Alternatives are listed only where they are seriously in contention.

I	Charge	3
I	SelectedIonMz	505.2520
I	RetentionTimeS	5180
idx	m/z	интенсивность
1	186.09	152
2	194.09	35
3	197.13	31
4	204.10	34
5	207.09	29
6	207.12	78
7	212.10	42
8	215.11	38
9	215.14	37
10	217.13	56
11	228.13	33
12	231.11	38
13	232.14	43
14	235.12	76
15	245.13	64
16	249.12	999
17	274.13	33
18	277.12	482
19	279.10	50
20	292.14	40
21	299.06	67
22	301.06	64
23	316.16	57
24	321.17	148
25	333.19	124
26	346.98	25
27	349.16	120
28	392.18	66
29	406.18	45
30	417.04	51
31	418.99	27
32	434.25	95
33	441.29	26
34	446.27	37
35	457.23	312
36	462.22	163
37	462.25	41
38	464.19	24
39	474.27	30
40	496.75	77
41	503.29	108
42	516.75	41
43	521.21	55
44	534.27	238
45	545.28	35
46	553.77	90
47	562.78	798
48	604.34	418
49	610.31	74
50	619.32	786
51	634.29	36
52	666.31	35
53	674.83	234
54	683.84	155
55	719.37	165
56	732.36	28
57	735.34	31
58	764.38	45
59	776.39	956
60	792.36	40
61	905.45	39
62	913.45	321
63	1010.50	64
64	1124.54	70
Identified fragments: 197.13 is int LT-H2O, 207.12 is int PH-CO, 212.10 is int GGP, 215.11 is y2-NH3, 215.14 is int LT, 228.13 is int IGG, 232.14 is y2, 235.12 is int PH, 249.12 is a2, 277.12 is b2, 292.14 is int GPH, 316.16 is y3-NH3, 333.19 is y3, 349.16 is int GGPH, 446.27 is y4, 457.23 is y9++, 496.75 is y10-H2O++, 503.29 is y5, 534.27 is y11++, 553.77 is y12-H2O++, 562.78 is y12++, 604.34 is y6, 610.31 is y13-H2O++, 619.32 is y13++, 674.83 is y14-H2O++, 683.84 is y14++, 719.37 is y7, 776.39 is y8, 913.45 is y9, 1010.50 is y10, 1124.54 is y12
Sequences that fit:
* FEIGGPHGDTGLTGR	99%
Theoretical neutral mass: 1512.7321 Da
Precursor error: +1.4 ppm
Matched intensity: 80%
Backbone bonds with an ion: 13 of 14
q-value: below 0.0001
Protein: S-adenosylmethionine synthase (metK, Q8KEG7)
Protein's organism: Chlorobaculum tepidum
Stretches of unproven order: G14-R15

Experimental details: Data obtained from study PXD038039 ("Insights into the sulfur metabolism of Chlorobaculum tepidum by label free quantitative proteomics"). The sample was prepared from Chlorobaculum tepidum TLS. Experimental condition: material: whole cell lysate; time: 40 hours post incubation. Digestion enzyme: trypsin. MS2 fragmentation method: HCD.